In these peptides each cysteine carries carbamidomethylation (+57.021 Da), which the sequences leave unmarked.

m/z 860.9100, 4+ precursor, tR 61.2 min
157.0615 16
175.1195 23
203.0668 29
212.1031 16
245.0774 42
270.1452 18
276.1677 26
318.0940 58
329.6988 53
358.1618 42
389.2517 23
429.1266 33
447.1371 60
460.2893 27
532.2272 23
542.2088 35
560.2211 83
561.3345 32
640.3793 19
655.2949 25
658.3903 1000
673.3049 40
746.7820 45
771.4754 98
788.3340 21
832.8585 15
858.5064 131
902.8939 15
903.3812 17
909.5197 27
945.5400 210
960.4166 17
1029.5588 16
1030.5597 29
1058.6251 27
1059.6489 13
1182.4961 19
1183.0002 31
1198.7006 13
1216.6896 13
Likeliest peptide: SDDELLDDFFHDQSTATSQAGTLSSIPTALTR as its M+1 isotope
Est. probability: 0.90
PTMs: none | Theoretical neutral mass: 3438.6063 Da | Explained intensity: 90% | Residues the ladder does not order: S1-D2, D8-A20, G21-T22
What each peak is: y1 at 175.1195, b2 at 203.0668, DE internal at 245.0774, PTA internal at 270.1452, y2 at 276.1677, b3 at 318.0940, y6++ at 329.6988, DEL internal at 358.1618, y3 at 389.2517, b4-H2O at 429.1266, b4 at 447.1371, y4 at 460.2893, a5 at 532.2272, b5-H2O at 542.2088, b5 at 560.2211, y5 at 561.3345, y6-H2O at 640.3793, b6-H2O at 655.2949, y6 at 658.3903, b6 at 673.3049, y7 at 771.4754, b7 at 788.3340, y8 at 858.5064, y9 at 945.5400, y10 at 1058.6251, b22-H2O++ at 1182.4961, b22-NH3++ at 1183.0002, y12 at 1216.6896

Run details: The sample was taken from Homo sapiens. Digestion was done with trypsin. Ion dissociation was performed by HCD.